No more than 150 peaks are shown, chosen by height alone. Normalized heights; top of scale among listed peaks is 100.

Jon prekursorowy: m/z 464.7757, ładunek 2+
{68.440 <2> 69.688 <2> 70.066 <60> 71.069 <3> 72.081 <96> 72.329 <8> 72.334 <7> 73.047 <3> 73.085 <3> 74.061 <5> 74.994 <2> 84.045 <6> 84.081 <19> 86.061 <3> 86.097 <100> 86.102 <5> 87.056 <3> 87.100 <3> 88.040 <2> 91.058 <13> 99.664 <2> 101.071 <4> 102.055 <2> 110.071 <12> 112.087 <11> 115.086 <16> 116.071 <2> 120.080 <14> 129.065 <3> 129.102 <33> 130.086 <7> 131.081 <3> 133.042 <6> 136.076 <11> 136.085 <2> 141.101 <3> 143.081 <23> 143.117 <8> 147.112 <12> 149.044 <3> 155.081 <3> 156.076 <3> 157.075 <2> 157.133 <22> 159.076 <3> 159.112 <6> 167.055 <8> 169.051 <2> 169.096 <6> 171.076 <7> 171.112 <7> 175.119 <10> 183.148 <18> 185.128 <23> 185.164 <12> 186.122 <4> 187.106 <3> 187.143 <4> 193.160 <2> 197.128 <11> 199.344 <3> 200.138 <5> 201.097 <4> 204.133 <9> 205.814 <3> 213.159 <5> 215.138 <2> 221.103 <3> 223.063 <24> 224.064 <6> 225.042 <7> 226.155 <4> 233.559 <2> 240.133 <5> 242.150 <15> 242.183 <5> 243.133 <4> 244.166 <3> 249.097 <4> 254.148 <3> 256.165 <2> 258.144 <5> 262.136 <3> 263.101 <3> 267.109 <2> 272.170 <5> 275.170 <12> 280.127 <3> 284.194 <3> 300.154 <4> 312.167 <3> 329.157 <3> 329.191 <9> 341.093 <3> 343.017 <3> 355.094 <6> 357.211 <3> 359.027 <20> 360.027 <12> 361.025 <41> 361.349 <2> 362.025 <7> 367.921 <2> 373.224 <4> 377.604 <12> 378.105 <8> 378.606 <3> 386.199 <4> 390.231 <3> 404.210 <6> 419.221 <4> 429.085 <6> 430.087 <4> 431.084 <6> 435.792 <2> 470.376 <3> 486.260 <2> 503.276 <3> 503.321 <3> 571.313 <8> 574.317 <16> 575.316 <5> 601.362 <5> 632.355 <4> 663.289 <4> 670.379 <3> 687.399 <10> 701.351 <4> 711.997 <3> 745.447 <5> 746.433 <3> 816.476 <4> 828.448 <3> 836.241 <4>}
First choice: AAVLAVEAGK - high, 99%
Modified residues: none
Mass error: -2.2 ppm
Explained intensity: 38%
Observed mass: 927.537 Da
Residues whose order the peaks leave open: none
Peak annotations: 147.112 (y1), 204.133 (y2), 275.170 (y3), 404.210 (y4), 503.276 (y5), 574.317 (y6), 687.399 (y7), 143.081 (b2), 242.150 (b3), 129.102 (y1-H2O), 130.086 (y1-NH3), 186.122 (y2-H2O), 187.106 (y2-NH3), 258.144 (y3-NH3), 386.199 (y4-H2O), 670.379 (y7-NH3), 115.086 (a2), 284.194 (internal AVL), 300.154 (internal AVE), 72.081 (Imm-V), 84.045 (Imm-E-H2O), 84.081 (Imm-K-NH3), 86.097 (Imm-L/I), 102.055 (Imm-E), 87.100 (Imm-L/I 13C), 575.316 (y6 13C)

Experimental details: Material from Nitrospira moscoviensis was analysed. The sample: run type: fraction series; strain: M-1; genome: NZ_CP011801.1; material: cells; medium: NOB mineral salts medium with nitrite; setting: membrane bioreactor, steady state; extract: soluble protein fraction, high pH reversed-phase fractionated; fraction: high pH fraction 3. Proteolysis: trypsin. Instrument for these spectra: Q Exactive.